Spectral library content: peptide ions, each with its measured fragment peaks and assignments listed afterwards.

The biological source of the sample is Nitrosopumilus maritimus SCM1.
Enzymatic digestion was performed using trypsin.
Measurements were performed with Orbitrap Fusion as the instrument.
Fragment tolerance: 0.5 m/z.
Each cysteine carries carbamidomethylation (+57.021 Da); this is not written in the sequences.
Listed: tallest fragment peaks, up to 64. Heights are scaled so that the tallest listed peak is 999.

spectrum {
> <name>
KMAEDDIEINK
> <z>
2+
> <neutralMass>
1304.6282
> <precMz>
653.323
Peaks
129.1|999 <y1-H2O>
130.1|143
147.1|205 <y1>
167.1|94
173.1|97
175.1|365
178.1|114
189.1|153
195.1|641
201.1|118
215.1|147
226.1|120
239.1|483
240.2|132
241.2|96
243.1|132 <b2-NH3 or y2-H2O>
244.2|139 <y2-NH3>
247.1|101
258.2|94
260.1|112 <b2>
261.1|409 <y2>
302.1|103
308.2|504
312.2|101
330.2|113
331.2|118 <b3>
334.1|129
360.2|155
374.3|162 <y3>
399.2|189
417.2|122
435.2|542
447.3|117
460.3|128 <b4>
463.2|110
503.2|173 <y4>
512.2|142
520.3|236
530.2|188
538.2|112
548.3|180
616.3|114 <y5>
617.4|94
618.3|95
635.3|292
644.3|108 <p-H2O(2+)>
644.8|167
645.3|164
690.3|113 <b6>
803.4|158 <b7>
804.5|97 <b7 iso1>
846.5|100 <y7>
919.5|109
932.4|305 <b8>
933.4|119 <b8 iso1>
975.5|147 <y8>
1045.5|220 <b9>
1046.5|643 <y9>
1047.5|311 <y9 iso1>
1066.6|320
1067.5|150
1160.6|129 <y10-NH3>
1177.6|384 <y10>
1178.6|369
}
Reliability: high, 99%

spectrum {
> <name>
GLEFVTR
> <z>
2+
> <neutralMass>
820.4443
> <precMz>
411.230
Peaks
102.1|91
120.1|50 <immonium F>
129.2|65
130.2|62
136.1|30
141.2|26
143.2|999 <a2>
144.1|73
147.1|60
158.1|31 <y1-NH3>
159.1|33
171.1|242 <b2>
172.2|25
175.2|172 <y1>
183.2|30
187.1|18
188.2|24
195.1|20
201.2|24
211.2|20
215.1|24
219.2|30
221.2|43
231.2|83
243.2|21
247.2|23
249.2|75
250.1|16
259.2|152 <y2-NH3>
260.2|26
272.2|16 <a3>
276.2|222 <y2>
277.2|65
291.2|27
300.2|48 <b3>
310.2|65
322.2|19
348.2|21
353.7|45
354.2|24
357.2|16
358.2|52
358.8|22
359.3|15
372.7|24
373.2|16
375.3|286 <y3>
376.2|53 <y3 iso1>
393.7|51
394.2|23
397.2|16
402.3|35
459.3|20
478.3|17
496.3|84
497.3|23
505.4|27 <y4-NH3>
522.4|654 <y4>
523.4|194 <y4 iso1>
609.4|29
633.4|127 <y5-H2O>
634.4|55
651.4|691 <y5>
652.4|268 <y5 iso1>
}
Reliability: high, 99%

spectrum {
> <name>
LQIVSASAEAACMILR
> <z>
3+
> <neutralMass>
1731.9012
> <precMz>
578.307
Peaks
136.1|147
159.1|217
173.0|233
175.1|175 <y1>
185.1|184
187.1|233
199.1|168
201.1|314 <y3(2+)>
242.1|314 <b2>
245.1|135
246.1|144
288.2|232 <y2>
292.0|153
299.1|192
300.1|182
355.2|153 <b3>
401.3|144 <y3>
422.1|202
472.3|146
474.3|211
486.4|195
495.3|218
516.3|134
518.2|148
525.4|167
532.3|307 <y4>
533.5|147 <y4 iso1>
540.6|160
548.7|171
560.7|158
564.2|132
569.2|271
574.4|172
581.3|152
603.3|430
612.4|136 <b6>
648.3|125
652.2|201
665.3|136
674.4|312 <y5-H2O>
679.4|137
681.4|143
692.4|663 <y5>
693.4|412
694.4|180
702.4|189
708.5|153
725.0|124
736.4|170
739.3|142
747.4|177
752.2|173
761.2|136
763.5|999 <y6>
764.0|132
764.5|196
782.2|233
785.4|144
790.5|127
803.4|142
814.4|150
834.5|613 <y7>
835.4|255 <y7 iso1>
964.5|168
}
Reliability: high, 99%

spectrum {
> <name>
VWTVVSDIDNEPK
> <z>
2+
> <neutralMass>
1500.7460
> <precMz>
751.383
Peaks
127.1|394
129.1|153 <y1-H2O>
130.1|182
136.1|539
147.1|142 <y1>
159.1|280 <immonium W>
173.1|145
183.2|119
187.1|263
201.1|332
229.1|144
235.2|143
244.2|307 <y2>
258.2|357 <a2>
286.2|733 <b2>
287.1|148
288.2|134
300.1|149
355.2|118 <y3-H2O>
369.3|521 <b3-H2O>
387.3|310 <b3>
440.3|148
458.3|103 <a4>
468.3|366 <b4-H2O>
486.2|111 <b4>
487.3|239 <y4>
578.3|112
585.3|102 <y5-NH3 or b5>
590.3|196
591.4|144
602.4|126 <y5>
674.3|104
675.5|133
690.4|128
715.4|184 <y6>
718.4|138
734.5|151
761.5|187
774.4|114
799.4|204
805.5|112
830.4|221 <y7>
862.5|138
863.5|117
877.5|104
904.6|196
905.6|135
912.6|142
917.5|855 <y8>
918.5|265 <y8 iso1>
931.5|118
983.6|255
984.6|156
1002.6|138
1016.6|839 <y9>
1017.5|290 <y9 iso1>
1052.5|147
1074.7|157
1104.6|180
1115.7|361 <y10>
1116.6|212 <y10 iso1>
1216.6|999 <y11>
1217.7|547 <y11 iso1>
1239.6|113
}
Reliability: high, 99%

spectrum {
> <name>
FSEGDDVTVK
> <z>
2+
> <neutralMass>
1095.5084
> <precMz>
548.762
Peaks
110.1|261
120.1|999
129.1|452 <y1-H2O>
130.1|186
136.1|330
143.1|123
147.1|343 <y1>
157.1|175
171.1|149
173.1|117
175.1|177
177.1|104
185.1|205
187.1|401
195.2|111
199.2|104
201.1|114
207.1|327 <a2>
215.1|101
217.1|193 <b2-H2O>
235.1|144 <b2>
327.2|111
328.1|100
347.2|143 <y3>
422.3|128
423.2|150
427.8|244
428.3|227 <y4-H2O>
431.3|539
431.7|215 <y8(2+)>
432.3|143
446.3|162 <y4>
448.2|178
450.2|134
464.2|139
531.2|140
539.3|104
540.3|228
544.3|130 <y5-NH3>
561.3|164 <y5>
634.4|417
635.4|262
658.4|134
659.4|113
660.3|116
690.5|111
691.4|104
718.4|166
726.5|102
733.4|408 <y7>
734.4|183 <y7 iso1>
762.5|124
765.3|110
766.4|138
769.4|108
854.5|154
856.4|135
862.4|363 <y8>
863.5|165 <y8 iso1>
866.4|231
882.5|201
883.5|133
949.5|230 <y9>
950.5|277 <b9>
}
Reliability: high, 99%

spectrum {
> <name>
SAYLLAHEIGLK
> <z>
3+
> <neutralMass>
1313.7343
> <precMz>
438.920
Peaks
129.1|142 <y1-H2O>
130.1|132
131.1|999 <a2>
132.1|61
136.1|937 <immonium Y>
137.1|84
147.1|197 <y1>
159.1|302 <b2>
160.1|37
188.1|39
199.2|120
201.2|36
207.2|122
209.2|50
223.1|135
227.2|85
235.2|87
249.2|586
250.2|86
260.2|47 <y2>
267.1|52
277.2|307
278.2|43
317.3|85 <y3>
322.3|110 <b3>
338.2|92
348.2|48
348.7|221 <y6(2+)>
349.3|113
384.2|211 <y7(2+)>
384.7|98
390.2|66
430.4|182 <y4>
431.3|41 <y4 iso1>
441.3|187
451.3|143
452.3|53
497.4|147 <y9(2+)>
497.8|160
498.3|44
508.3|46
536.3|51
550.3|44
559.4|172 <y5>
560.4|55 <y5 iso1>
564.4|97
565.4|38
578.9|92 <y10(2+)>
579.4|105
621.4|137
622.4|57
639.4|47
690.4|76
696.5|262 <y6>
697.5|107 <y6 iso1>
727.4|42
734.5|88
735.4|46
767.6|472 <y7>
768.5|229 <y7 iso1>
769.5|37
880.6|390 <y8>
881.6|216 <y8 iso1>
993.7|75 <y9>
}
Reliability: high, 99%